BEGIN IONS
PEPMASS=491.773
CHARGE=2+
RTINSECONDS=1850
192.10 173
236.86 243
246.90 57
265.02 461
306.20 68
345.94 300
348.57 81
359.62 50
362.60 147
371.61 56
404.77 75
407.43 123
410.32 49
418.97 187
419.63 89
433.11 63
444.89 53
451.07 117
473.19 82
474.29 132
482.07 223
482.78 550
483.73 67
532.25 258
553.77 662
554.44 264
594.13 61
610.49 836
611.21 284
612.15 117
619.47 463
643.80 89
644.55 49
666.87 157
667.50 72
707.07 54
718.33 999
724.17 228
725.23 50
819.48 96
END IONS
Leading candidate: YTVSPIFR
Confidence: 0.99
Other contenders: nothing close
Modified residues: none; Calculated mass: 981.5284 Da; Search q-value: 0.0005
Fragment matches:
236.86 a2
246.90 b2-H2O
265.02 b2
345.94 b3-H2O
359.62 y6^2+
410.32 y7^2+
433.11 b4-H2O
451.07 b4
482.78 precursor-H2O^2+
532.25 y4
619.47 y5
718.33 y6
819.48 y7

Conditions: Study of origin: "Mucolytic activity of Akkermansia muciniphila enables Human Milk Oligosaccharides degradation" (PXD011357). The sample was prepared from Akkermansia muciniphila ATCC BAA-835. Cell pellets lysed in SDS/DTT buffer by sonication; 40 µg protein run on a Bis-Tris gel, each lane cut into 3 slices, in-gel trypsin digestion; nLC-MS/MS on LTQ-Orbitrap XL, MaxQuant label-free quantification. Sample details: strain: Muc T (ATCC BAA-835); material: cells; genotype: wild type; medium: basal medium with 0.5% purified mucin; time: 15 h. The proteins had been digested by trypsin. Peptide fragmentation: CID. The fragment scans are low resolution (about ±0.5 m/z).